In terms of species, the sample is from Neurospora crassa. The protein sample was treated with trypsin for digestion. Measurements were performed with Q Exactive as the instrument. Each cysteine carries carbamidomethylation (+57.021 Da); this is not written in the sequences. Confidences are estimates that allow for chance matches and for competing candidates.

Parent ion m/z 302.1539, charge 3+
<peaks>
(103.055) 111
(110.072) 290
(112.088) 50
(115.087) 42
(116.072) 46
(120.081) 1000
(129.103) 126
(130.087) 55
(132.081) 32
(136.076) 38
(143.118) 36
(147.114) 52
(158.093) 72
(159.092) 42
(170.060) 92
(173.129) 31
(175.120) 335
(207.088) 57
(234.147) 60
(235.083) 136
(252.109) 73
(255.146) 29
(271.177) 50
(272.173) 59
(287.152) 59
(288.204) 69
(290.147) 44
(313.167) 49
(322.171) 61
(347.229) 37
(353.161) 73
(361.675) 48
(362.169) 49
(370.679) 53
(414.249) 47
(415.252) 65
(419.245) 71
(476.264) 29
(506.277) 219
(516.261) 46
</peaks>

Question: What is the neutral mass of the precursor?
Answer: The expression (m/z − 1.00728) × 3 evaluates to 903.440 Da.

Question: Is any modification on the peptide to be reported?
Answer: No, nothing to report.

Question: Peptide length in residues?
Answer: A total of 7 residues.

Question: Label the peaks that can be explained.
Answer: 110.072 imm(H) | 112.088 imm(R-NH3) | 120.081 imm(F) | 158.093 y1-NH3+ | 175.120 y1+ | 252.109 NH internal | 271.177 y2-NH3+ | 288.204 y2+ | 313.167 y5-H2O++ | 322.171 y5++ | 370.679 y6-NH3++ | 419.245 y3+ | 506.277 y4+

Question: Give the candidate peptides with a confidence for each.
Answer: {"FNHSMIR": "99%"}